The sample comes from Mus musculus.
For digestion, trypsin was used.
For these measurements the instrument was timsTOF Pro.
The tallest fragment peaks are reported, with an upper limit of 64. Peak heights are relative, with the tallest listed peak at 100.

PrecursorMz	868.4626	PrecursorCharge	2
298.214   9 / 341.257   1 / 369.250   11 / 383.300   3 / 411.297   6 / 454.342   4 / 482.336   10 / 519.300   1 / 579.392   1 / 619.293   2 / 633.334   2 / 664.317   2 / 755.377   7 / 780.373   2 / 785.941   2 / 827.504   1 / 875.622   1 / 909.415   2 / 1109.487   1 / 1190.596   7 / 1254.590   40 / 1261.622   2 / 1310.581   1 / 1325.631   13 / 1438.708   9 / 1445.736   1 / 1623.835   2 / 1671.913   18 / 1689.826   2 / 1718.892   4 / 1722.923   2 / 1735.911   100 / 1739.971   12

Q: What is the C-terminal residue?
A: It is lysine (K).

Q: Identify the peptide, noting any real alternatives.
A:
#1 ILALAPTFEM[+15.9949]NPM[+15.9949]KK (99%)

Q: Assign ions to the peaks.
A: y4 = 519.300; y5 = 633.334; y6 = 780.373; y7 = 909.415; y10 = 1254.590; y11 = 1325.631; y12 = 1438.708; y13²⁺ = 755.377; b3 = 298.214; b4 = 411.297; b5 = 482.336; b6 = 579.392; b8 = 827.504; y10-CH4SO = 1190.596; y10-NH3²⁺ = 619.293; y11-CH4SO = 1261.622; a4 = 383.300; a5 = 454.342; precursor = 1735.911; internal LALA = 369.250

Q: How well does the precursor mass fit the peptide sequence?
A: theoretical_mz=868.4597; error=+3.3 ppm.

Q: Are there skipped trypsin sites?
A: Cleavage was missed after K14, for a total of 1.

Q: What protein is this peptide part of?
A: Contactin-1 (Cntn1, P12960), residues 408 to 422.

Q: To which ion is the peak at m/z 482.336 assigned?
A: Assignment for m/z 482.336: b5, i.e. the first 5 residues (ILALA), charge 1+.